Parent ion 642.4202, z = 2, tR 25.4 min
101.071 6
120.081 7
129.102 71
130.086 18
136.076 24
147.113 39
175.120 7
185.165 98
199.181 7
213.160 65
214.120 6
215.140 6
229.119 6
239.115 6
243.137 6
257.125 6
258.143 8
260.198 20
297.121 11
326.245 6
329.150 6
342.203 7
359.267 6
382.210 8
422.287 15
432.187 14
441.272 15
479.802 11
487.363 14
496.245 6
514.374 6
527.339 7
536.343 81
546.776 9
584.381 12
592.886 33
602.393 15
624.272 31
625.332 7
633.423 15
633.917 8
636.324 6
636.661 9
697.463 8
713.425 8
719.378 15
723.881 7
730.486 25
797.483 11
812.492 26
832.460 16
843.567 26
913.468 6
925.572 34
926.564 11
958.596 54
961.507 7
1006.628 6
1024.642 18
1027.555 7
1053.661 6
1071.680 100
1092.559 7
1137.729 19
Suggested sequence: VILDLKDKVLK (99%)
Calculated mass: 1282.8224 Da
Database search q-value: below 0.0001
Protein: Holliday junction branch migration complex subunit RuvA (ruvA, F0RCK2)
Organism: Cellulophaga lytica
Neutral mass: 1282.826 Da
Peaks accounted for:
147.113,y1
260.198,y2
359.267,y3
487.363,y4
602.393,y5
730.486,y6
843.567,y7
422.287,y7++
958.596,y8
479.802,y8++
1071.680,y9
536.343,y9++
592.886,y10++
213.160,b2
326.245,b3
441.272,b4
797.483,b7
925.572,b8
1024.642,b9
1137.729,b10
129.102,y1-H2O
130.086,y1-NH3
584.381,y5-H2O
1053.661,y9-H2O
527.339,y9-H2O++
1006.628,b9-H2O
185.165,a2
633.423,precursor-H2O++
229.119,internal-LD
342.203,internal-ILD

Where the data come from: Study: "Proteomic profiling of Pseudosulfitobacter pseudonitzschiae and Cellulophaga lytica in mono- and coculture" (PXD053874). The study covers Cellulophaga lytica and Pseudosulfitobacter pseudonitzschiae. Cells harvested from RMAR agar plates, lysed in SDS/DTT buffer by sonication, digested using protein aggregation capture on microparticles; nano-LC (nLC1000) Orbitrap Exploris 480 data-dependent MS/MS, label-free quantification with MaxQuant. The sample: material: cells from agar colonies; medium: RMAR agar (1.2% agar). The peptides come from proteins digested with trypsin. How were the spectra acquired? On Orbitrap Exploris 480, using HCD.